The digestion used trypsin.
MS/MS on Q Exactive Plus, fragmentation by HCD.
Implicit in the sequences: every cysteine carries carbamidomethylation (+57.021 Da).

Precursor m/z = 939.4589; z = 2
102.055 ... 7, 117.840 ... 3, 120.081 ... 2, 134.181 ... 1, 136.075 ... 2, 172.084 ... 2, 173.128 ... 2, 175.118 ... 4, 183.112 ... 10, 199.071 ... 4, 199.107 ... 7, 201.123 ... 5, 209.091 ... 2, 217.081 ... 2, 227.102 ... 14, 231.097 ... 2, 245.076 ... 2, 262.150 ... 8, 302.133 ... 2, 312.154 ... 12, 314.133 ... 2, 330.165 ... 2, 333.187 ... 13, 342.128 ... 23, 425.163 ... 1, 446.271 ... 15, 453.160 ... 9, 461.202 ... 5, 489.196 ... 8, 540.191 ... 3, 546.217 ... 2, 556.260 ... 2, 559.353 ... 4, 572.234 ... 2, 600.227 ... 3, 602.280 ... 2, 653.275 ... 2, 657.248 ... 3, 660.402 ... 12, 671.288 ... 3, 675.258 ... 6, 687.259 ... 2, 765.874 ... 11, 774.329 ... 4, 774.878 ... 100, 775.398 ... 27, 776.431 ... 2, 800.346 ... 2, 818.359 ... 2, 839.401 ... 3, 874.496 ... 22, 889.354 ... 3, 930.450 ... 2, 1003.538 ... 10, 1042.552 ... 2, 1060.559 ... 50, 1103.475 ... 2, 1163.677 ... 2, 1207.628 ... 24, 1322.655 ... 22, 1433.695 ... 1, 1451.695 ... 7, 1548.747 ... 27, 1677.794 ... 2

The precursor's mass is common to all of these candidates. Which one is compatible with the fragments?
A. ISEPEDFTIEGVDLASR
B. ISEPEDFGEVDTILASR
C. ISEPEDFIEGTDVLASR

Option: B; peptide: ISEPEDFGEVDTILASR.

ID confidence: 0.99
Ions assigned: immonium E 102.055, immonium F 120.081, a2 173.128, y1 175.118, b2-H2O 183.112, int. SE-H2O 199.071, int. EP-CO 199.107, b2 201.123, int. EP-H2O 209.091, int. SE 217.081, int. EP 227.102, int. ED 245.076, y2 262.150, b3-H2O 312.154, int. SEP 314.133, b3 330.165, y3 333.187, int. PED 342.128, y4 446.271, int. PEDF 489.196, int. PEDFG 546.217, b5 556.260, y5 559.353, b6-H2O 653.275, y6 660.402, b6 671.288, int. PEDFGE 675.258, y14-H2O(2+) 765.874, y14(2+) 774.878, b7-H2O 800.346, b7 818.359, y15(2+) 839.401, y8 874.496, precursor-H2O(2+) 930.450, y9 1003.538, y10-H2O 1042.552, y10 1060.559, b10 1103.475, y11 1207.628, y12 1322.655, y13-H2O 1433.695, y13 1451.695, y14 1548.747, y15 1677.794